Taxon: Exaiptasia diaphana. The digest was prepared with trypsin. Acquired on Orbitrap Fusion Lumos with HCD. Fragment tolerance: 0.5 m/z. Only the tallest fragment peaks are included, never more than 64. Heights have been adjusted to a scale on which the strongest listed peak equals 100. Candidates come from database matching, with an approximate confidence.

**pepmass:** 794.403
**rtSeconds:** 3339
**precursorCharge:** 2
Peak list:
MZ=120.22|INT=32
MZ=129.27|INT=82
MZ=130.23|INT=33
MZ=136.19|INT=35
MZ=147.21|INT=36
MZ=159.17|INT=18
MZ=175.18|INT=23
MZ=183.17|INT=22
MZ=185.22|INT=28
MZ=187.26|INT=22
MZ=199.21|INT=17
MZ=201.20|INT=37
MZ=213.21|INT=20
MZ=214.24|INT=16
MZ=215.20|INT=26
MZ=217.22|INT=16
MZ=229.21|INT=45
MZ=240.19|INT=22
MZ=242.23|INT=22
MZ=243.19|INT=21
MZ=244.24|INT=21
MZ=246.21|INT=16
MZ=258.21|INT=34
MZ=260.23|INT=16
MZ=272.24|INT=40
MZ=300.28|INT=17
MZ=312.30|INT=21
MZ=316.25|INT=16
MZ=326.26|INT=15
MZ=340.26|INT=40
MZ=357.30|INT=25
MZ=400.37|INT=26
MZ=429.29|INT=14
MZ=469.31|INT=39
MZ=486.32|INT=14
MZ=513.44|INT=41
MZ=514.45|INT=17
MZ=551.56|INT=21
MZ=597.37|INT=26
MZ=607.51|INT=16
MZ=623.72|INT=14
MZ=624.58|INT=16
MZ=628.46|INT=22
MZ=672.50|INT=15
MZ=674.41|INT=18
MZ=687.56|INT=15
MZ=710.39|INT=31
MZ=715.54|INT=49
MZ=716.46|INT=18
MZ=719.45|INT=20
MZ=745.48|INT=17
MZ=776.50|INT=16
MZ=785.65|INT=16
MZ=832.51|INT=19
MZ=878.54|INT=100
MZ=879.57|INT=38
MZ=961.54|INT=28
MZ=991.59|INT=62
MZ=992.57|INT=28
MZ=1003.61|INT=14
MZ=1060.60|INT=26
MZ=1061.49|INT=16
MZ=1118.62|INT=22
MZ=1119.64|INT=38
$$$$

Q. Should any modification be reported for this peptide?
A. Yes. Modification entry: cyclisation to pyroglutamate on the N-terminus.

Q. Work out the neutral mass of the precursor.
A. With 1.00728 as the proton mass, (m/z − 1.00728) × 2 = 1586.791 Da.

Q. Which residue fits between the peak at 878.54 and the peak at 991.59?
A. A difference of 113.05 is observed; it matches leucine or isoleucine (L/I), residue mass 113.08.

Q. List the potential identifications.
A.
  [-17.0265]-QEVEQLYSDIKPR (confidence 99%)

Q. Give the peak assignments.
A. y_7 878.54 | y_8 991.59 | y_6 715.54 | y_4 513.44 | y_2 272.24 | b_3 340.26 | b_4 469.31 | y_7 M+1 879.57 | y_9 1119.64 | imm. Y 136.19 | b_6 710.39 | y_8 M+1 992.57 | b_5 597.37 | y_3 400.37 | y_1 175.18 | y_5 628.46 | a_3 312.30 | a_2 213.21 | y_6 M+1 716.46 | y_11++ 674.41 | y_4 M+1 514.45 | precursor-H2O++ 785.65

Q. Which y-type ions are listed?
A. y1, y2, y3, y4, y5, y6, y7, y8, y9 and y11.

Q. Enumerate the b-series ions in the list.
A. b3, b4, b5 and b6.

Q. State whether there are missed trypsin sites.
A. No.